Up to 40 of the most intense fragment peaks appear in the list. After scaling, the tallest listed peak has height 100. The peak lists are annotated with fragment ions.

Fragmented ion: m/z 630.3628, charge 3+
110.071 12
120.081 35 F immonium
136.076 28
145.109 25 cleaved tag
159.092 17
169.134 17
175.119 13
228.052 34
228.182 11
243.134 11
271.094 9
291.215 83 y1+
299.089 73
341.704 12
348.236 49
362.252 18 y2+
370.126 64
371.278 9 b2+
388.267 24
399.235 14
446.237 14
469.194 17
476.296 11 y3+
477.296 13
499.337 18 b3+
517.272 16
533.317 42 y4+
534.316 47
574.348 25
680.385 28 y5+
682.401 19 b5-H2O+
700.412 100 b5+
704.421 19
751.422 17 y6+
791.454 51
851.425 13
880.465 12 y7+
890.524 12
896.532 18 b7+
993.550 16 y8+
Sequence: (itraq4)-LLQSNPVLEAFGNAK(itraq4) [high, 99%]
Modifications: an iTRAQ 4-plex tag on the N-terminus and an iTRAQ 4-plex tag on K15
Explained intensity: 42%
Cleavages seen: 11 of 14
Observed mass: 1888.067 Da

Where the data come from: The analysed material came from Mus musculus. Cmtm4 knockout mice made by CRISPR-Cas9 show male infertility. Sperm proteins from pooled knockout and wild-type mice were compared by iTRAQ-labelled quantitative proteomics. Conditions of this sample: material: sperm; itraq mix: Cmtm4 knockout and wild type. Protease for the digest: trypsin. MS/MS acquired on Q Exactive.